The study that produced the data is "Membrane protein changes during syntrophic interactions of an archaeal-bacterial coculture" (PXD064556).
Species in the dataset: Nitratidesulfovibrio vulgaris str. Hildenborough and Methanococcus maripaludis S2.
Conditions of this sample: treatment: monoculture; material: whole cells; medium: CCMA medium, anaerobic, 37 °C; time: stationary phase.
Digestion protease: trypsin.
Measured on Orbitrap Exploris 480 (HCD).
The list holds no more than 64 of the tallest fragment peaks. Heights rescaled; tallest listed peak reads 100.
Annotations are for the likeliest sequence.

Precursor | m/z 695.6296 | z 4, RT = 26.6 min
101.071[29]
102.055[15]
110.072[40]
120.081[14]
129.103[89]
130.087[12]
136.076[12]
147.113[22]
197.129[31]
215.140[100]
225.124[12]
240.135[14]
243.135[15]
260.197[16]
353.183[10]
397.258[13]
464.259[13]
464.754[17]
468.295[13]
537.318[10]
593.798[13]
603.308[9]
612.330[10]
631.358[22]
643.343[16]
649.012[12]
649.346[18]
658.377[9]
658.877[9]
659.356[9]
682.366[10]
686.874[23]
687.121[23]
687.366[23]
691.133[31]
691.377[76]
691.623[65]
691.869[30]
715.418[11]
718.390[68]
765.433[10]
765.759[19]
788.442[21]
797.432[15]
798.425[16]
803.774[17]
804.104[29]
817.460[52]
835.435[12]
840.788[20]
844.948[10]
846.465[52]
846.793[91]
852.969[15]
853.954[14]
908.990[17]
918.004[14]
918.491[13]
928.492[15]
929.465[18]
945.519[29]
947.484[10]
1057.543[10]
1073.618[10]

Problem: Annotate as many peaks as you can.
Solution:
* 147.113 = y1 +K
* 260.197 = y2 +L
* 397.258 = y3 +H
* 468.295 = y4 +A
* 631.358 = y5 +Y
* 718.390 = y6 +S
* 240.135 = y6^3
* 817.460 = y7 +V
* 945.519 = y8 +Q
* 1073.618 = y9 +K
* 537.318 = y9^2
* 658.377 = y11^2 +LE
* 788.442 = y13^2 +FL
* 852.969 = y14^2 +E
* 765.433 = y19^3
* 803.774 = y20^3 +D
* 846.465 = y21^3 +Q
* 243.135 = b2 +EI
* 853.954 = b14^2
* 918.004 = b15^2 +K
* 612.330 = b15^3
* 129.103 = y1-18
* 130.087 = y1-17
* 928.492 = y8-17
* 464.259 = y8-18^2
* 464.754 = y8-17^2
* 225.124 = b2-18
* 353.183 = b3-18
* 929.465 = b8-18
* 1057.543 = b9-18
* 593.798 = b10-18^2
* 844.948 = b14-18^2
* 908.990 = b15-18^2
* 102.055 = a1
* 215.140 = a2
* 691.133 = p-18^4
* 691.377 = p-17^4
* 101.071 = immonium Q
* 110.072 = immonium H
* 120.081 = immonium F
* 136.076 = immonium Y
* 658.877 = y11^2 M+1
* 691.623 = p-17^4 M+1
* 691.869 = p-17^4 M+2
* 804.104 = y20^3 M+1
* 846.793 = y21^3 M+1

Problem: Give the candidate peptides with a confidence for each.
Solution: EIQDGRFTKEFLLEKQVSYAHLK
How sure: very high
Could also be: n/a

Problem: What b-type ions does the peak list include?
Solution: b2, b14 and b15.

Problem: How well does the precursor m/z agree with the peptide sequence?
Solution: theoretical_mz=695.6249; error=+6.8 ppm.

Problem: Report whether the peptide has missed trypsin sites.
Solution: 3: after R6, K9 and K15.

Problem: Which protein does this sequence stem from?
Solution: Ketol-acid reductoisomerase (NADP(+)) (ilvC, Q6LZH4, Methanococcus maripaludis), residues 280 to 302.